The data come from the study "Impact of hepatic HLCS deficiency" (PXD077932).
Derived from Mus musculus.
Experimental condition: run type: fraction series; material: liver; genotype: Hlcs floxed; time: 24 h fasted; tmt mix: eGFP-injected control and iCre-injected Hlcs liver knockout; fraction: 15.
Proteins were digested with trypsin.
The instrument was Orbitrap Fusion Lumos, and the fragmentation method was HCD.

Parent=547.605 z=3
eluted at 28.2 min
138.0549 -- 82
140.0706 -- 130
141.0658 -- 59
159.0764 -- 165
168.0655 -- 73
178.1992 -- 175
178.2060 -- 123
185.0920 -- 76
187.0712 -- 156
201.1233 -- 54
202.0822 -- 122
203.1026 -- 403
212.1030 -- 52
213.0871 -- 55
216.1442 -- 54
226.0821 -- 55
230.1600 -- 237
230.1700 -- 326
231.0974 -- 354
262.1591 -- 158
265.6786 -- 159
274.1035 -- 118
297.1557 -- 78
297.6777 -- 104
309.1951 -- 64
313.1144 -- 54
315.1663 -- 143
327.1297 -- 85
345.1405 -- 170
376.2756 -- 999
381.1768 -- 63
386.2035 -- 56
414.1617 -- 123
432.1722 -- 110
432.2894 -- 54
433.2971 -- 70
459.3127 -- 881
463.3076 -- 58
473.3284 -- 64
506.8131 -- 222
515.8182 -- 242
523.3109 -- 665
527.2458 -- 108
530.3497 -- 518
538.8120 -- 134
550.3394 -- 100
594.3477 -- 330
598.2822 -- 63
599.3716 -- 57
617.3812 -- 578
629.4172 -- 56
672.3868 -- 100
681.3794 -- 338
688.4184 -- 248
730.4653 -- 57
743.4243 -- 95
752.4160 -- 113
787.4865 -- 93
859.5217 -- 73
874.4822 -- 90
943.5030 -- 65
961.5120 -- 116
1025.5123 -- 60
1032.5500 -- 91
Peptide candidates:
- TENSLASGEASAM[Oxidation]K[TMT6plex] - very strong
Explained intensity: 72%
Bond coverage: 9 of 13
Neutral mass: 1639.793 Da
Residues whose order the peaks leave open: T1-E2, L5-A6, S7-E9
Marked peaks: 203.1026: a2; 213.0871: b2-H2O; 230.1600: y2-CH4SO(2+); 230.1700: tag ion; 231.0974: b2; 262.1591: y2(2+); 265.6786: y3-CH4SO(2+); 274.1035: int(SGE); 297.1557: int(NSL-H2O); 297.6777: y3(2+); 315.1663: int(NSL); 327.1297: b3-H2O; 345.1405: b3; 376.2756: y1; 386.2035: int(NSLA); 414.1617: b4-H2O; 432.1722: b4; 459.3127: y2-CH4SO; 523.3109: y2; 527.2458: b5-H2O; 530.3497: y3-CH4SO; 594.3477: y3; 598.2822: b6-H2O; 617.3812: y4-CH4SO; 681.3794: y4; 688.4184: y5-CH4SO; 752.4160: y5; 874.4822: y7-CH4SO; 961.5120: y8-CH4SO; 1025.5123: y8; 1032.5500: y9-CH4SO